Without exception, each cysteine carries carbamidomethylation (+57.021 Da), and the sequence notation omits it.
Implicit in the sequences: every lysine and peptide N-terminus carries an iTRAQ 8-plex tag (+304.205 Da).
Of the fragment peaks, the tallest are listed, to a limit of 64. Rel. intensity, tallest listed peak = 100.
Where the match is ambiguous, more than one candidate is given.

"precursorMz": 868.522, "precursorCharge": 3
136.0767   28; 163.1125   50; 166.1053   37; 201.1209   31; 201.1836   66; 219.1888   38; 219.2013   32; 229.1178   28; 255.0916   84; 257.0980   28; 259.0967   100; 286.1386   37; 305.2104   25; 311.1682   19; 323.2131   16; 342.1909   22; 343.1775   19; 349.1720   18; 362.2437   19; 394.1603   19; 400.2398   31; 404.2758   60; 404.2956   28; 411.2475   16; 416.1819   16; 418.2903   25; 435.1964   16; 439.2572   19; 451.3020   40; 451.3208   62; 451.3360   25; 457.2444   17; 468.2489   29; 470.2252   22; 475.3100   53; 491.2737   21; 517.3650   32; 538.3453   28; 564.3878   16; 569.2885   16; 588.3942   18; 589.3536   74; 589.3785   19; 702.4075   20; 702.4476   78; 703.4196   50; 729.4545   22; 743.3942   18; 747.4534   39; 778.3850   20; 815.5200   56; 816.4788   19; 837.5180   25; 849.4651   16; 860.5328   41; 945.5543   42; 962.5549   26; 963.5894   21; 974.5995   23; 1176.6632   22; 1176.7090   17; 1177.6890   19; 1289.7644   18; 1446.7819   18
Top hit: GLLDLEGQLTPILVSLVSK (prob. 90%)
Formula: C105[13C]14H207N27[15N]2O34; Intensity explained: 15%; Bonds covered: 7 of 18; Measured neutral mass: 2602.544 Da; Order taken from the database: G1-L2, L5-E6, G7-V14, S15-V17
Annotation: tag ion at 305.2104; y1 at 451.3208; b2 at 475.3100; y2 at 538.3453; b3 at 588.3942; b4 at 703.4196; y5 at 837.5180; b6 at 945.5543

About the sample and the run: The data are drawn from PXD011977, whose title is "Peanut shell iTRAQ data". Taxon: Arachis hypogaea. Sample details: run type: fraction series; material: shell; extract: high-pH reversed-phase peptide fraction; itraq channels: mixed treatment conditions. The peptides come from proteins digested with trypsin. Mass spectrometer used: TripleTOF 5600.